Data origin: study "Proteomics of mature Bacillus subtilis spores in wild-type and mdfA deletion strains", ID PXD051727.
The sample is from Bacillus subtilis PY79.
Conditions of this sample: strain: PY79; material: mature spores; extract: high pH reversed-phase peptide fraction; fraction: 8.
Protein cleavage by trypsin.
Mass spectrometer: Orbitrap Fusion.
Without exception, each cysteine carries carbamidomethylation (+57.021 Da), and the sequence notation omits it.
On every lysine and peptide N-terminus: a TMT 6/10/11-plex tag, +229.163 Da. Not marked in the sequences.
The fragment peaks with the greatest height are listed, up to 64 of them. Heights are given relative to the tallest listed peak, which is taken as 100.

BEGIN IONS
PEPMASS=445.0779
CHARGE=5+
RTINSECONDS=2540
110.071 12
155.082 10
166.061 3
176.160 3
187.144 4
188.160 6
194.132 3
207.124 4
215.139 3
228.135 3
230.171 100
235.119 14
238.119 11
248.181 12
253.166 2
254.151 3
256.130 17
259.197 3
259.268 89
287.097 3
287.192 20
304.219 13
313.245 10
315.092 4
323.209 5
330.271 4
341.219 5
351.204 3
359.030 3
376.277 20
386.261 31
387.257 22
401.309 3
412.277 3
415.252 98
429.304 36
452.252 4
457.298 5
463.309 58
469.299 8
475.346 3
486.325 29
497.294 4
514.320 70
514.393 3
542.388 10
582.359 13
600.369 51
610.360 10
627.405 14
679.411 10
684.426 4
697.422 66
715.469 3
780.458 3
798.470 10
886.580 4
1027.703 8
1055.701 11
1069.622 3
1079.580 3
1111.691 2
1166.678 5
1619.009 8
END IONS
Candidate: GQVLAKPGTITPHSK (very strong)
Mods: only the fixed ones; Explained intensity: 75%; Backbone bonds with an ion: 11 of 14; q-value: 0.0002; Taxon: Bacillus subtilis; Observed mass: 2220.353 Da
Peak identities: 110.071 imm(H), 155.082 int. PG, 187.144 int. TI-CO, 207.124 int. PH-CO, 215.139 int. TI, 228.135 int. QV, 230.171 tag ion, 235.119 int. PH, 238.119 int. PGT-H2O, 256.130 int. PGT, 259.197 a1+, 287.192 b1+, 341.219 int. QVL, 376.277 y1+, 387.257 a2+, 401.309 int. AK-CO, 415.252 b2+, 429.304 int. AK, 463.309 y2+, 486.325 a3+, 497.294 b3-NH3+, 514.320 b3+, 542.388 int. LAK, 582.359 y3-H2O+, 600.369 y3+, 627.405 b4+, 679.411 y4-H2O+, 697.422 y4+, 780.458 y5-H2O+, 798.470 y5+, 1027.703 a6+, 1055.701 b6+, 1069.622 y8+, 1166.678 y9+